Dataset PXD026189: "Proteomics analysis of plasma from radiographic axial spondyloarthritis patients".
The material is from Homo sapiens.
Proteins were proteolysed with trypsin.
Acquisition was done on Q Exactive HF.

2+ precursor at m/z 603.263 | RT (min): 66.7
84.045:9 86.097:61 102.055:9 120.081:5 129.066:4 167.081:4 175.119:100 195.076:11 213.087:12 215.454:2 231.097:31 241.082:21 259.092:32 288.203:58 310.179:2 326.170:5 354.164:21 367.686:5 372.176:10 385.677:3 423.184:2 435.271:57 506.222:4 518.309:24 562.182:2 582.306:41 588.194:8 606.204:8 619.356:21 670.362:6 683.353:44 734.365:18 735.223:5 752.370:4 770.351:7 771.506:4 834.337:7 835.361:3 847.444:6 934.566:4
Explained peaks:
* 175.119 = y1+ +R
* 288.203 = y2+ +I
* 435.271 = y3+ +F
* 582.306 = y4+ +M(+15.99)
* 683.353 = y5+ +T
* 259.092 = b2+ +EE
* 372.176 = b3+ +L
* 518.309 = y4-CH4SO+
* 619.356 = y5-CH4SO+
* 770.351 = y6-CH4SO+
* 241.082 = b2-H2O+
* 354.164 = b3-H2O+
* 606.204 = b5-H2O+
* 102.055 = a1+
* 231.097 = a2+
* 84.045 = immonium E-H2O
* 86.097 = immonium L/I
* 120.081 = immonium F
Sequence: EELC(+47.98)TM(+15.99)FIR
Chance of being right: 90%
Mods: trioxidation on C4 and oxidation on M6 | Formula: C49H80N12O19S2 | Calculated monoisotopic mass: 1204.5104 Da | Intensity explained: 82% | Bonds covered: 7 of 8 | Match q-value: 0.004 | Species: Homo sapiens